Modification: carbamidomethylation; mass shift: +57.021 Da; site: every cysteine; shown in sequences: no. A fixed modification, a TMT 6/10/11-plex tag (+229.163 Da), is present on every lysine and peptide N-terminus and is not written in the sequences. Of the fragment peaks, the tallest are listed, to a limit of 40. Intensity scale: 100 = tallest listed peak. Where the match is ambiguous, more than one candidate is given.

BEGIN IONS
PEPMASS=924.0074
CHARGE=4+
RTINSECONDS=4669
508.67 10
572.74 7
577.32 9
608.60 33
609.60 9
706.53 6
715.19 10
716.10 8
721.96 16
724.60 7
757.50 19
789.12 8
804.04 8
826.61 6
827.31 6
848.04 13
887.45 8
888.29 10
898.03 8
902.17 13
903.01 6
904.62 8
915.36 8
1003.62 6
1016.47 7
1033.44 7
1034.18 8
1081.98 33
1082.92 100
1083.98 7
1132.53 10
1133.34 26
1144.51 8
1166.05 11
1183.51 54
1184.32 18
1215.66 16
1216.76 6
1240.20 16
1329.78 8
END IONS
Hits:
1. ALYFYEQAITTPAMAVSHIMLESYKK - probable
Monoisotopic mass: 3691.9966 Da | Backbone bonds with an ion: 11 of 25 | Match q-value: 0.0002 | Source protein: COP9 signalosome complex subunit 3 (COPS3, Q9UNS2) | Precursor neutral mass: 3692.000 Da | Order not shown by the fragments: A1-Y3, P12-M14, A15-S17, H18-K26
Annotated peaks: b3 (577.32); b8(2+) (608.60); y15(3+) (721.96); b4 (724.60); y17(3+) (789.12); y9(2+) (804.04); b5 (887.45); b14(2+) (915.36); b6 (1016.47); y15(2+) (1081.98); y16(2+) (1132.53); b7 (1144.51); y17(2+) (1183.51); b8 (1215.66); b8 iso1 (1216.76); y18(2+) (1240.20)

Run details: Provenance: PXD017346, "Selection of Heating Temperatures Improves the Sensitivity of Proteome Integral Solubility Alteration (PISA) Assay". The material is from Homo sapiens. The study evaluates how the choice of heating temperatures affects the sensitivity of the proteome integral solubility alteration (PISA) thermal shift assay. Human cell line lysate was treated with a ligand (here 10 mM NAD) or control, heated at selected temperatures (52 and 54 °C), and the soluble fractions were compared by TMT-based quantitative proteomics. Sample details: material: cell line lysate. Digest: trypsin. Tandem mass spectra were obtained on Orbitrap Fusion by means of CID fragmentation. The fragment scans are low resolution (about ±0.5 m/z).